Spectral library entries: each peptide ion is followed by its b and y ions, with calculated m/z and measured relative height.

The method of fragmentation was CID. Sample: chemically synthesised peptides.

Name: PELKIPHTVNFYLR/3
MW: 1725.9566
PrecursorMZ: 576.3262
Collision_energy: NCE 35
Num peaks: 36
175.119 3 y1
226.137 2 y3^2
227.103 35 b2
234.644 3 b4^2
288.203 6 y2
291.186 1 b5^2
340.187 14 b3
406.227 1 y6^2
408.242 13 b7^2
451.266 11 y3
456.751 2 y7^2
458.766 18 b8^2
468.282 10 b4
508.300 19 b9^2
525.280 11 y8^2
565.322 100 b10^2
581.366 3 b5
598.335 10 y4
630.348 15 y10^2
638.856 5 b11^2
678.419 7 b6
694.396 23 y11^2
712.378 43 y5
720.388 5 b12^2
750.938 100 y12^2
776.930 4 b13^2
811.446 27 y6
815.459 27 y13^2
815.477 27 b7
912.494 30 y7
916.525 1 b8
1015.594 1 b9
1049.553 1 y8
1129.636 5 b10
1146.605 13 y9
1259.690 1 y10

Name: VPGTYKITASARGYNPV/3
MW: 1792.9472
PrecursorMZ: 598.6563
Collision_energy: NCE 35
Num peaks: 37
197.128 1 b2
215.139 12 y2
254.150 1 b3
329.182 2 y3
353.188 1 y6^2
355.198 1 b4
380.224 1 b7^2
430.747 1 b8^2
432.222 1 y8^2
466.266 1 b9^2
492.245 1 y4
509.782 1 b10^2
518.261 1 b5
518.265 1 y10^2
545.301 2 b11^2
549.267 3 y5
623.351 4 b12^2
638.854 1 y12^2
646.356 1 b6
651.862 1 b13^2
705.368 1 y6
720.386 2 y13^2
733.394 14 b14^2
759.440 2 b7
776.405 2 y7
790.415 100 b15^2
799.420 16 y15^2
838.941 4 b16^2
847.947 11 y16^2
860.488 1 b8
863.437 2 y8
931.525 1 b9
934.474 1 y9
1018.557 1 b10
1035.522 1 y10
1089.594 1 b11
1148.606 1 y11

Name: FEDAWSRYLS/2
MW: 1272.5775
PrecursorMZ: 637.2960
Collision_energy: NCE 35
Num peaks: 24
219.134 2 y2
277.118 9 b2
313.169 1 y5^2
382.197 1 y3
392.145 6 b3
406.208 1 y6^2
441.727 1 y7^2
446.701 1 b7^2
463.182 6 b4
499.241 1 y8^2
528.233 9 b8^2
538.298 5 y4
563.762 1 y9^2
584.775 100 b9^2
625.330 15 y5
649.262 4 b5
736.294 2 b6
811.410 14 y6
882.447 4 y7
892.395 15 b7
997.474 13 y8
1055.458 16 b8
1126.516 1 y9
1168.542 2 b9